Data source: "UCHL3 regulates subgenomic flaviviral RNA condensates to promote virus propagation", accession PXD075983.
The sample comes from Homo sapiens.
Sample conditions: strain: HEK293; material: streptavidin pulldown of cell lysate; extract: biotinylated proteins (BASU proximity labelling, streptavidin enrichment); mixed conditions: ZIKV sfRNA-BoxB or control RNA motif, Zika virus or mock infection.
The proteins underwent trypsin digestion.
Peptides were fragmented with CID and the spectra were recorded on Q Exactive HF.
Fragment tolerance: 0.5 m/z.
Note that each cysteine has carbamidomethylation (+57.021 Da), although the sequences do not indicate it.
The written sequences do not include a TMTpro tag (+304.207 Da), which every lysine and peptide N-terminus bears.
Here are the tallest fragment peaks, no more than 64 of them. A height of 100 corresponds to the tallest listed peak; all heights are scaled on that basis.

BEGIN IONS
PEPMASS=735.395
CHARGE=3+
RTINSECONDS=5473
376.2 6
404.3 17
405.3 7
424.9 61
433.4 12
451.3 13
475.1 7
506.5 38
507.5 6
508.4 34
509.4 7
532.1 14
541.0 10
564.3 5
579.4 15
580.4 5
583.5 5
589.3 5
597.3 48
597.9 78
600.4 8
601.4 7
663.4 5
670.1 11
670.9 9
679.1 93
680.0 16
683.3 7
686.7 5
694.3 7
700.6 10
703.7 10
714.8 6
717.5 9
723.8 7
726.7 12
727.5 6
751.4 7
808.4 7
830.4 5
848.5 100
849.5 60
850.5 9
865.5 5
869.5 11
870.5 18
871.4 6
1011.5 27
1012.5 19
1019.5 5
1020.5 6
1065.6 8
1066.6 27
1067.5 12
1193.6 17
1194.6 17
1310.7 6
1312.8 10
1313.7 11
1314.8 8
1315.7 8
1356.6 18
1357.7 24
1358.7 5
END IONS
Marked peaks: 376.2 [y5++], 424.9 [y6++], 433.4 [y1-H2O or b6++], 451.3 [y1], 506.5 [y7++], 508.4 [y2], 509.4 [y2 isotope], 541.0 [b8++], 564.3 [b3], 579.4 [y3], 580.4 [y3 isotope], 597.3 [b9++], 670.1 [y10++ or b10-H2O++], 679.1 [b10++], 694.3 [y4], 751.4 [y5], 830.4 [y6-H2O], 848.5 [y6], 849.5 [y6 isotope], 865.5 [b6], 1011.5 [y7], 1012.5 [y7 isotope], 1193.6 [b9], 1356.6 [b10]
Hits:
* TSASDVTNIYPGDAGK 99%
Mods: only the fixed ones; Share of listed intensity explained: 58%; Bonds covered: 10 of 15; Observed mass: 2203.163 Da; Residues the ladder does not order: T1-A3, S4-V6, T7-N8